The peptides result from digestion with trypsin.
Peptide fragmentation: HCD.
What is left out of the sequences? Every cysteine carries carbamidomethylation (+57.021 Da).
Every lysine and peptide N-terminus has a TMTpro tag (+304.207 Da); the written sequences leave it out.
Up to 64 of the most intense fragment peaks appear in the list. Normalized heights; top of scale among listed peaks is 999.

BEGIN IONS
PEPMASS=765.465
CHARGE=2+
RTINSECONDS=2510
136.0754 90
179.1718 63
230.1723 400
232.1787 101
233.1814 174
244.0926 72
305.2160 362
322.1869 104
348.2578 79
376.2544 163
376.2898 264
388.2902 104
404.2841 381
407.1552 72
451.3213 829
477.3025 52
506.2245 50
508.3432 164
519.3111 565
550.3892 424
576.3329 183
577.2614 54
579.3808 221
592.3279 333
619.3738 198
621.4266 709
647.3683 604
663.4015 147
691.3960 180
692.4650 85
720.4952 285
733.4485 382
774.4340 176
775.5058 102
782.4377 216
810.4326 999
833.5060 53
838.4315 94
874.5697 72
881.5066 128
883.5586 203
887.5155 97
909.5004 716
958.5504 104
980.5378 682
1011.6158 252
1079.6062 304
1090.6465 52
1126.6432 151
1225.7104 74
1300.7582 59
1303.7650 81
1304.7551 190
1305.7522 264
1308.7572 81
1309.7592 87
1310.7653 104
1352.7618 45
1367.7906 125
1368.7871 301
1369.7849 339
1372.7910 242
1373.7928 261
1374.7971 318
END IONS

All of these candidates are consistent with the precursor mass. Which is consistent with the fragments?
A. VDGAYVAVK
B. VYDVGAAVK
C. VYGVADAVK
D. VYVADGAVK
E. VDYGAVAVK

Option A.

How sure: 99%
Fragment assignments:
* 810.4326 = b5
* 451.3213 = y1
* 909.5004 = b6
* 621.4266 = y3
* 980.5378 = b7
* 647.3683 = b4
* 519.3111 = b2
* 550.3892 = y2
* 404.2841 = b1
* 305.2160 = tag ion
* 1079.6062 = b8
* 720.4952 = y4
* 376.2898 = a1
* 1011.6158 = y7
* 782.4377 = a5
* 883.5586 = y5
* 619.3738 = a4
* 576.3329 = b3
* 1126.6432 = y8
* 881.5066 = a6
* 136.0754 = Y immonium
* 244.0926 = internal DGA
* 407.1552 = internal DGAY